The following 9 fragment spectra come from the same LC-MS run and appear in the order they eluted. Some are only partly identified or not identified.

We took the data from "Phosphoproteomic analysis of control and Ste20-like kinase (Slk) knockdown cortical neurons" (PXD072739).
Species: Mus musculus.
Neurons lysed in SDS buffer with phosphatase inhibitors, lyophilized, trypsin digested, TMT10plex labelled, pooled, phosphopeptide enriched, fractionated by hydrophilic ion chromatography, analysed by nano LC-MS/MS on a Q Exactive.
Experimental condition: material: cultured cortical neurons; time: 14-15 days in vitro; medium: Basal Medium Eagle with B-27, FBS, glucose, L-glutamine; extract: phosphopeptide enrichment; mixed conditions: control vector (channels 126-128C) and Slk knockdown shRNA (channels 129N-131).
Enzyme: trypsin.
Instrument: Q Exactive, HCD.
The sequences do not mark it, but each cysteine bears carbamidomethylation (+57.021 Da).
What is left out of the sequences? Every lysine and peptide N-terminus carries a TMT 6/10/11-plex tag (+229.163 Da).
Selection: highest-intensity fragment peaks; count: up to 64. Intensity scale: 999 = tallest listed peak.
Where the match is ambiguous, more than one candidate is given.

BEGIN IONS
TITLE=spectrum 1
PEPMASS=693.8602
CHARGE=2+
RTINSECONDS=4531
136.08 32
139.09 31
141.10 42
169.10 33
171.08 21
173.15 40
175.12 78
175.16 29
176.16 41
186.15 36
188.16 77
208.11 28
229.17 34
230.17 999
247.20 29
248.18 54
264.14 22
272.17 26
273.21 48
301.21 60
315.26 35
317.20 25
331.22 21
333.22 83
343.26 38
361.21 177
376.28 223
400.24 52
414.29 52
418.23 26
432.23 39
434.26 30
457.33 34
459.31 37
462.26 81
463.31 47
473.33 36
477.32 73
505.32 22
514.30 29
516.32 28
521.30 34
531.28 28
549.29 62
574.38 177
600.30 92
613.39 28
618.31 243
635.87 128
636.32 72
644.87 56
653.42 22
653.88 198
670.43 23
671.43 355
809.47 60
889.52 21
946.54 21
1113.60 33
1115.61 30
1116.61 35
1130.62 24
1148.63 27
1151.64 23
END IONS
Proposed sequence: MTSS(ph)PPTK (0.98)
Matched peaks: 376.28 is y1 | 477.32 is y2 | 574.38 is y3 | 671.43 is y4 | 361.21 is b1 | 462.26 is b2 | 549.29 is b3 | 459.31 is y2-H2O | 653.42 is y4-H2O | 531.28 is b3-H2O | 618.31 is b4-H3PO4 | 333.22 is a1 | 434.26 is a2 | 521.30 is a3 | 644.87 is parent-H3PO4 2+ | 230.17 is tag ion

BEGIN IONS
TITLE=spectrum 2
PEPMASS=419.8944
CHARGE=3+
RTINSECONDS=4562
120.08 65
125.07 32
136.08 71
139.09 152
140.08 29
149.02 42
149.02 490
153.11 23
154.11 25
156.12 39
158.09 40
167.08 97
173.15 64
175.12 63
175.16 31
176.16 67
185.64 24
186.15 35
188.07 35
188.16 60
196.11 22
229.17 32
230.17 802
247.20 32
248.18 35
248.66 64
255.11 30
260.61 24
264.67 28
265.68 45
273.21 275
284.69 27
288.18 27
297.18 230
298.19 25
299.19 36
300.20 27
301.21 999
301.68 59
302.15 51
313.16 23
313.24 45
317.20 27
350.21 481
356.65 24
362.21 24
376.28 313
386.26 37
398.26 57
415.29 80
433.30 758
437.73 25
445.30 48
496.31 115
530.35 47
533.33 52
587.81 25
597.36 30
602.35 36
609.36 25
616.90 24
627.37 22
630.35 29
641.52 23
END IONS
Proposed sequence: APYS(ph)PGK (0.90)
Matched peaks: 376.28 is y1 | 433.30 is y2 | 530.35 is y3 | 265.68 is y3 2+ | 301.21 is b1 | 398.26 is b2 | 415.29 is y2-H2O | 630.35 is b4-H3PO4 | 273.21 is a1 | 533.33 is a3 | 136.08 is imm(Y) | 230.17 is tag ion

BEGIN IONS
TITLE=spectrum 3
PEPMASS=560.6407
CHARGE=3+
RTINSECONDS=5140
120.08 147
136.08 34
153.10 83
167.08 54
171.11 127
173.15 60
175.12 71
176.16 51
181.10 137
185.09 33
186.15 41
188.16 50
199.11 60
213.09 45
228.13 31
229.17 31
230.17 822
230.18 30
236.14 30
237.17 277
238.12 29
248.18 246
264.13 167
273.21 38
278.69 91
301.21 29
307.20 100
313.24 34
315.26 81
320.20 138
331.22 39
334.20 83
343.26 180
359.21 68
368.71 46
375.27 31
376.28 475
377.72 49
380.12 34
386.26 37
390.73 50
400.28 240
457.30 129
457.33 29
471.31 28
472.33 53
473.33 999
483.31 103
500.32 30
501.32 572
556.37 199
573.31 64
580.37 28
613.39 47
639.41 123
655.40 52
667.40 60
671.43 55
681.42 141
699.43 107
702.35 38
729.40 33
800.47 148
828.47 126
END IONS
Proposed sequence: LGTPTEPTT(ph)PK (0.98)
Matched peaks: 376.28 is y1 | 473.33 is y2 | 237.17 is y2 2+ | 343.26 is b1 | 400.28 is b2 | 501.32 is b3 | 699.43 is b5 | 828.47 is b6 | 556.37 is y3-H3PO4 | 278.69 is y3-H3PO4 2+ | 483.31 is b3-H2O | 580.37 is b4-H2O | 681.42 is b5-H2O | 315.26 is a1 | 671.43 is a5 | 800.47 is a6 | 171.11 is int(TP-CO) | 181.10 is int(TP-H2O) | 199.11 is int(TP) | 380.12 is int(PTT(ph)) | 230.17 is tag ion

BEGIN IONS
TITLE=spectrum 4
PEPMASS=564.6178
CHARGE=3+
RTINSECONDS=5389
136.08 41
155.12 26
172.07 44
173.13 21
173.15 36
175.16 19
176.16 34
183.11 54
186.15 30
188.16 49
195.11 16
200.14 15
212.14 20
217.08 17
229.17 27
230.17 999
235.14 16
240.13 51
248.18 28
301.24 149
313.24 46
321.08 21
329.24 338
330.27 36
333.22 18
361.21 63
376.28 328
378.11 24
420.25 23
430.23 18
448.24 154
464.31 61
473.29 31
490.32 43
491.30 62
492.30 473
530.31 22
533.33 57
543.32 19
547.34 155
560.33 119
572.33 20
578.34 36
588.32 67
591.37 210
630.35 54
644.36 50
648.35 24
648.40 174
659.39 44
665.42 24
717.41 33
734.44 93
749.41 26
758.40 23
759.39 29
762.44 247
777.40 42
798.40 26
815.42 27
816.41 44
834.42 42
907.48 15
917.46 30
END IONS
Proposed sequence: MSISEGTVS(ph)DK (0.75) or MSISEGT(ph)VSDK (0.20)
The site of the modification is ambiguous.
Matched peaks (best match): 376.28 is y1 | 491.30 is y2 | 361.21 is b1 | 448.24 is b2 | 777.40 is b5 | 834.42 is b6 | 473.29 is y2-H2O | 560.33 is y3-H3PO4 | 659.39 is y4-H3PO4 | 430.23 is b2-H2O | 543.32 is b3-H2O | 630.35 is b4-H2O | 759.39 is b5-H2O | 816.41 is b6-H2O | 917.46 is b7-H2O | 333.22 is a1 | 420.25 is a2 | 533.33 is a3 | 749.41 is a5 | 230.17 is tag ion

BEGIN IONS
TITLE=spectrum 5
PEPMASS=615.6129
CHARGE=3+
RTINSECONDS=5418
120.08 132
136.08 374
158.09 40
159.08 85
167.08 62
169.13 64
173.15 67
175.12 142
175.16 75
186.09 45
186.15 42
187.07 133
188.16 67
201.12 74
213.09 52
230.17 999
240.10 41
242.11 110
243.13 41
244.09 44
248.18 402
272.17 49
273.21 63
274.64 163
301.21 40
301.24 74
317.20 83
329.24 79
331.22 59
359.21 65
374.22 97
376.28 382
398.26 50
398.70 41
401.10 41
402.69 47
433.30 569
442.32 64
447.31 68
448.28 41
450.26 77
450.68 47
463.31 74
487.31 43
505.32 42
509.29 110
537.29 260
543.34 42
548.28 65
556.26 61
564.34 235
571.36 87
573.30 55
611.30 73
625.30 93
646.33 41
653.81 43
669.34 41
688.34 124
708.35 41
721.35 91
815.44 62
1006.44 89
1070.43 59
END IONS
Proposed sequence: SGYM(ox)S(ph)DSDLMGK (0.60) or SGYM(ox)SDS(ph)DLMGK (0.40)
The site of the modification is ambiguous.
Matched peaks (best match): 376.28 is y1 | 433.30 is y2 | 564.34 is y3 | 317.20 is b1 | 374.22 is b2 | 537.29 is b3 | 1070.43 is b8-H3PO4 | 509.29 is a3 | 136.08 is imm(Y) | 230.17 is tag ion

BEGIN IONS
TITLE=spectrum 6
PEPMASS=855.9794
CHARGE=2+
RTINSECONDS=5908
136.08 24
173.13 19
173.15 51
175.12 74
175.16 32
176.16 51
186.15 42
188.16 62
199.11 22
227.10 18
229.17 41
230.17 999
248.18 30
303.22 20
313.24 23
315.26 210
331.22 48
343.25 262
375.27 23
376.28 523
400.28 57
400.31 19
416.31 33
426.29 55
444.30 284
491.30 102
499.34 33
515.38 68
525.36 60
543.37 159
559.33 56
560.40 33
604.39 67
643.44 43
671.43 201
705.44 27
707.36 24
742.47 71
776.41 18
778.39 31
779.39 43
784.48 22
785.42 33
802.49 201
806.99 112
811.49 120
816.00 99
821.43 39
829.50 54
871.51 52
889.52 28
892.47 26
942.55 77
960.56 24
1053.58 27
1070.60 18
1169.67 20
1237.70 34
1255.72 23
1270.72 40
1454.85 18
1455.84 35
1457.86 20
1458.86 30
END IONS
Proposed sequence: ITVQAS(ph)PTLDK (0.99)
Matched peaks: 376.28 is y1 | 491.30 is y2 | 604.39 is y3 | 705.44 is y4 | 802.49 is y5 | 343.25 is b1 | 444.30 is b2 | 543.37 is b3 | 671.43 is b4 | 742.47 is b5 | 784.48 is y5-H2O | 871.51 is y6-H3PO4 | 942.55 is y7-H3PO4 | 1070.60 is y8-H3PO4 | 1169.67 is y9-H3PO4 | 1270.72 is y10-H3PO4 | 426.29 is b2-H2O | 525.36 is b3-H2O | 811.49 is b6-H3PO4 | 1237.70 is b10-H3PO4 | 315.26 is a1 | 416.31 is a2 | 515.38 is a3 | 643.44 is a4 | 806.99 is parent-H3PO4 2+ | 199.11 is int(PT) | 230.17 is tag ion

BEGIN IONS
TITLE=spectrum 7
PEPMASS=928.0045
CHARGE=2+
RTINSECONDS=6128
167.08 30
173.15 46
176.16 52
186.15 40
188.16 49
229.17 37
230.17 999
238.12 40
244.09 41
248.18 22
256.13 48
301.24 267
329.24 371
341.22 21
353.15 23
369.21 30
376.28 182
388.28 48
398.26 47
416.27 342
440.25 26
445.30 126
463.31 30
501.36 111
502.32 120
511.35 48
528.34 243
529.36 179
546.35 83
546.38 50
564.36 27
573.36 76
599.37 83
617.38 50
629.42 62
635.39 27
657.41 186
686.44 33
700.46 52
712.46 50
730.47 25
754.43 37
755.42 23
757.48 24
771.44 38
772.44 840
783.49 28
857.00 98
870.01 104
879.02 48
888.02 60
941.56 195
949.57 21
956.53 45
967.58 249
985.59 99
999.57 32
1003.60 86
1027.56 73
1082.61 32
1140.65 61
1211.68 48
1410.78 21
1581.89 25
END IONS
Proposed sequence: VSLQDPSALATS(ph)K (0.65) or VSLQDPSALAT(ph)SK (0.35)
The site of the modification is ambiguous.
Matched peaks (best match): 376.28 is y1 | 329.24 is b1 | 416.27 is b2 | 529.36 is b3 | 657.41 is b4 | 772.44 is b5 | 956.53 is b7 | 1027.56 is b8 | 1140.65 is b9 | 1211.68 is b10 | 445.30 is y2-H3PO4 | 546.35 is y3-H3PO4 | 617.38 is y4-H3PO4 | 730.47 is y5-H3PO4 | 985.59 is y8-H3PO4 | 398.26 is b2-H2O | 511.35 is b3-H2O | 754.43 is b5-H2O | 755.42 is b5-NH3 | 301.24 is a1 | 388.28 is a2 | 501.36 is a3 | 629.42 is a4 | 999.57 is a8 | 879.02 is parent-H3PO4 2+ | 238.12 is int(PSA-H2O) | 244.09 is int(QD) | 256.13 is int(PSA) | 369.21 is int(PSAL) | 440.25 is int(PSALA) | 230.17 is tag ion

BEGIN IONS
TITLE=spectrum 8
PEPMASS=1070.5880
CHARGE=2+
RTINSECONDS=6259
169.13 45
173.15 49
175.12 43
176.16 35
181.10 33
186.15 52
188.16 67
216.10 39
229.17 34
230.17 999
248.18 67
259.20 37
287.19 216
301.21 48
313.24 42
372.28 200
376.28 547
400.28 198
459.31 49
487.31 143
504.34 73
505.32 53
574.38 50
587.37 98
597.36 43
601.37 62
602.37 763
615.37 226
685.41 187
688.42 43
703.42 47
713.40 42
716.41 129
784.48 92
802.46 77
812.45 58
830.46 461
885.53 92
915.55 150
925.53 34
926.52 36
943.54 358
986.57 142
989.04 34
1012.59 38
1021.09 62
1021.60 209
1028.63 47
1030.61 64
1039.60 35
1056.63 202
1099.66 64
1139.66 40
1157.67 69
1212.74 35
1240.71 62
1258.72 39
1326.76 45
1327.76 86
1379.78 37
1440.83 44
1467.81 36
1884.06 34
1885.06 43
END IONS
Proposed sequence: GISQTNLITTVT(ph)PEK (0.95)
Matched peaks: 376.28 is y1 | 505.32 is y2 | 602.37 is y3 | 287.19 is b1 | 400.28 is b2 | 487.31 is b3 | 615.37 is b4 | 716.41 is b5 | 830.46 is b6 | 943.54 is b7 | 1056.63 is b8 | 1157.67 is b9 | 1258.72 is b10 | 685.41 is y4-H3PO4 | 784.48 is y5-H3PO4 | 885.53 is y6-H3PO4 | 986.57 is y7-H3PO4 | 1099.66 is y8-H3PO4 | 1212.74 is y9-H3PO4 | 597.36 is b4-H2O | 812.45 is b6-H2O | 925.53 is b7-H2O | 926.52 is b7-NH3 | 1039.60 is b8-NH3 | 1139.66 is b9-H2O | 1240.71 is b10-H2O | 1440.83 is b12-H3PO4 | 259.20 is a1 | 372.28 is a2 | 459.31 is a3 | 587.37 is a4 | 688.42 is a5 | 802.46 is a6 | 915.55 is a7 | 1028.63 is a8 | 1021.60 is parent-H3PO4 2+ | 216.10 is int(SQ) | 230.17 is tag ion

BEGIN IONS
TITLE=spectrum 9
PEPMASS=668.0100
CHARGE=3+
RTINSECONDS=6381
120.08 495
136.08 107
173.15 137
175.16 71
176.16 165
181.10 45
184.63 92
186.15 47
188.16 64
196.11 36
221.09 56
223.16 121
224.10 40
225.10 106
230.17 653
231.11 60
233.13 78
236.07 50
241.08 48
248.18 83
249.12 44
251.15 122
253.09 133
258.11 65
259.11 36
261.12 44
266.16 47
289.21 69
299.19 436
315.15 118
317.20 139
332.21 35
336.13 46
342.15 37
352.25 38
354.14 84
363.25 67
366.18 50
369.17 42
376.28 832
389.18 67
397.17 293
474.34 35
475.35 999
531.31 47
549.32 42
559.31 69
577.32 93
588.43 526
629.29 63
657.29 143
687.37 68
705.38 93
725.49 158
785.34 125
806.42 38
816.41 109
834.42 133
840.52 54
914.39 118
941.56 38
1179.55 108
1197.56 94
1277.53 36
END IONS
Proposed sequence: S(ph)PYQEFTDHLVK (0.99)
Matched peaks: 376.28 is y1 | 475.35 is y2 | 588.43 is y3 | 725.49 is y4 | 363.25 is y4 2+ | 840.52 is y5 | 941.56 is y6 | 397.17 is b1 | 657.29 is b3 | 785.34 is b4 | 914.39 is b5 | 1277.53 is b8 | 559.31 is b3-H3PO4 | 687.37 is b4-H3PO4 | 816.41 is b5-H3PO4 | 1179.55 is b8-H3PO4 | 369.17 is a1 | 629.29 is a3 | 223.16 is int(HL-CO) | 225.10 is int(DH-CO) | 231.11 is int(FT-H2O) | 233.13 is int(PY-CO) | 249.12 is int(FT) | 251.15 is int(HL) | 253.09 is int(DH) | 258.11 is int(QE) | 261.12 is int(PY) | 336.13 is int(TDH-H2O) | 354.14 is int(TDH) | 366.18 is int(DHL) | 389.18 is int(PYQ) | 120.08 is imm(F) | 136.08 is imm(Y) | 230.17 is tag ion